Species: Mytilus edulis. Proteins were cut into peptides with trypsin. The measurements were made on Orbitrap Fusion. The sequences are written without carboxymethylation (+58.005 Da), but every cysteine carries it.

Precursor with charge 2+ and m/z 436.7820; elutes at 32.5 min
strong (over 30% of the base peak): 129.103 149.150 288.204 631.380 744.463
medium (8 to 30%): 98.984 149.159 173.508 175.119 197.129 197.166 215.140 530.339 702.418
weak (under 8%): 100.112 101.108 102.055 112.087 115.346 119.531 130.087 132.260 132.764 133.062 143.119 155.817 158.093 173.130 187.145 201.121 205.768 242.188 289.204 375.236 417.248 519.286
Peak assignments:
* 175.12 = y1
* 288.20 = y2
* 417.25 = y3
* 530.34 = y4
* 631.38 = y5
* 744.46 = y6
* 242.19 = b2
* 158.09 = y1-NH3
* 101.11 = a1
* 187.15 = internal-LT-CO
* 197.13 = internal-LT-H2O
* 215.14 = internal-LT
* 102.06 = imm E
* 112.09 = imm R-NH3
Best hit: KLTIEIR, secure
Mods: none; Formula: C39H73N11O11; Intensity explained: 55%; Bonds covered: 6 of 6; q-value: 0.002; From protein: Paramyosin (MEDL_24660, A0A8S3RM96); Protein positions: 346-352; Organism: Mytilus edulis; Neutral mass: 871.549 Da; Specificity: one end was not made by the enzyme